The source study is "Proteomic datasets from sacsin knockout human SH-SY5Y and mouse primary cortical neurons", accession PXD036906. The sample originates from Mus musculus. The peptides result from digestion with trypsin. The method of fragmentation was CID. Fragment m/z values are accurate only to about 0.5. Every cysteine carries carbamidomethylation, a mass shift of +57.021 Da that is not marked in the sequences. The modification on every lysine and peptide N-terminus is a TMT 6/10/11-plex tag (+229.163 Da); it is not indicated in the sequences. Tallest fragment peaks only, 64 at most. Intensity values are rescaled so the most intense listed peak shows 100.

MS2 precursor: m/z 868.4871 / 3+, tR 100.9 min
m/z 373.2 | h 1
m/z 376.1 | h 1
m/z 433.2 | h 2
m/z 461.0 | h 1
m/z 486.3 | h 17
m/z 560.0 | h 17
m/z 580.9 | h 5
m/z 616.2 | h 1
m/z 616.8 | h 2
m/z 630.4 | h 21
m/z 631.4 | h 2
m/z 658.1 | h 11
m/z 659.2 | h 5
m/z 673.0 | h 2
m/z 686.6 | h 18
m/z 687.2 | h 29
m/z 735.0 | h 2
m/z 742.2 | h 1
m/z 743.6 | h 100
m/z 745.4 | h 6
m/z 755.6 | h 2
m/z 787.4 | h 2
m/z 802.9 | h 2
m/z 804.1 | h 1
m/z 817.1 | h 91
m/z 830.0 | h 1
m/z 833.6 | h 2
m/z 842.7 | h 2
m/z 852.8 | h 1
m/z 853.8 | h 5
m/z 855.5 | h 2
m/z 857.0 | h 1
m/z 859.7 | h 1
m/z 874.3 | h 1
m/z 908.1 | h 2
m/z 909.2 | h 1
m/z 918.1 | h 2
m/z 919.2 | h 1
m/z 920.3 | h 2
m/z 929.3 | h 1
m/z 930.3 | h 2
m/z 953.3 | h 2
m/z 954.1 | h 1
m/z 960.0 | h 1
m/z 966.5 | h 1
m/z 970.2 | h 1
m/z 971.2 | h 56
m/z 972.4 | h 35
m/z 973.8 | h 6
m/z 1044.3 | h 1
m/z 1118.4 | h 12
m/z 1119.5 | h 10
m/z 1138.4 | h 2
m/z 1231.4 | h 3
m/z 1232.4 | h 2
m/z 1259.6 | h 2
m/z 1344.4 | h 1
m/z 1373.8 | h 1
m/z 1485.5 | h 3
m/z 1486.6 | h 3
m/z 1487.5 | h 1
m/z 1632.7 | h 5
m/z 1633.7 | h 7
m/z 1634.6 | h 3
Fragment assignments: y2 +GK (433.2), y4 +PQ (658.1), y5 +S (745.4), y7 +PE (971.2), y7 2+ (486.3), y8 +F (1118.4), y8 2+ (560.0), y9 +L (1231.4), y10 2+ +L (673.0), b6 (918.1), b9 2+ +NQV (630.4), b10 2+ +L (687.2), b11 +L (1485.5), b11 2+ (743.6), b12 +F (1632.7), b12 2+ (817.1), b15 2+ +PES (973.8), y4 13C (659.2), b6 13C (919.2), y7 13C (972.4), y8 13C (1119.5), y9 13C (1232.4), b11 13C (1486.6), b12 13C (1633.7)
What it could be:
1. SLDPLYNQVLLFPESPQGK (0.99)
Mods: only the fixed ones
Molecular formula: C115[13C]8H193N25[15N]2O34
Monoisotopic mass: 2602.4412 Da
Precursor error: -0.7 ppm
Cleavages seen: 8 of 18
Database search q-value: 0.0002
Precursor neutral mass: 2602.439 Da
Order not fixed by the main ion series: S1-Y6, N7-V9, P13-E14, P16-Q17, G18-K19